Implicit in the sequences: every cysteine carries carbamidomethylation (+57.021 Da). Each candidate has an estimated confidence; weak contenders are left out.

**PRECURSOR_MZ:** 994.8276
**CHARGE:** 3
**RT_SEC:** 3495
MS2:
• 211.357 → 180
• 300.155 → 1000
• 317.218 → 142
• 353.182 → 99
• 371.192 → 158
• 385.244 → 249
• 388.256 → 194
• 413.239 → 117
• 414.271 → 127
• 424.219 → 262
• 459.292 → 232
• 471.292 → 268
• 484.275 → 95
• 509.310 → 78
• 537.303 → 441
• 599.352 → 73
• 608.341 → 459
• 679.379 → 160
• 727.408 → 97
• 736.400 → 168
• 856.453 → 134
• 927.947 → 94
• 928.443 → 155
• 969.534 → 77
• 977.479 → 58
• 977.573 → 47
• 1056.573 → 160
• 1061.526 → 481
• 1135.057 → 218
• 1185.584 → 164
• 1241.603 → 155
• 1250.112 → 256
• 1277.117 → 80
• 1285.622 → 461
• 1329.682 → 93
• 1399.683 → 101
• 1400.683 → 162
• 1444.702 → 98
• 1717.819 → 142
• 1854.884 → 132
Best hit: LADIAETFPAVHCLDCLSLEQQGPIGK
Match probability: 0.99
Chemical formula: C130H208N34O42S2
Precursor mass error: -0.6 ppm
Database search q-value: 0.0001
Protein match: L-threonylcarbamoyladenylate synthase (sll1866, P74144)
Residues: 145-171
Taxon: Synechocystis sp.
Stretches of unproven order: L1-A2, P9-A10, C13-L14, C16-L17, I25-K27
Explained peaks: 317.218 is y3 | 414.271 is y4 | 471.292 is y5 | 599.352 is y6 | 727.408 is y7 | 856.453 is y8 | 969.534 is y9 | 1056.573 is y10 | 1329.682 is y12 | 1444.702 is y13 | 1717.819 is y15 | 1854.884 is y16 | 927.947 is y16(2+) | 977.479 is y17(2+) | 1061.526 is y19(2+) | 1135.057 is y20(2+) | 1185.584 is y21(2+) | 1250.112 is y22(2+) | 1285.622 is y23(2+) | 1399.683 is y25(2+) | 300.155 is b3 | 413.239 is b4 | 484.275 is b5 | 1277.117 is y23-NH3(2+) | 385.244 is a4 | 353.182 is internal-LEQ-H2O | 371.192 is internal-LEQ | 928.443 is y16(2+) M+1

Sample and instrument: The origin of the sample is Synechocystis sp. PCC 6803 substr. GT-I. Sample conditions: strain: PCC 6803 substrain GT-I; material: cells; medium: BG-11; setting: turbidostat photobioreactor, artificial day-night light regime, 7% CO2. The proteins underwent trypsin digestion. The spectra come from Q Exactive HF, and fragmentation was by HCD.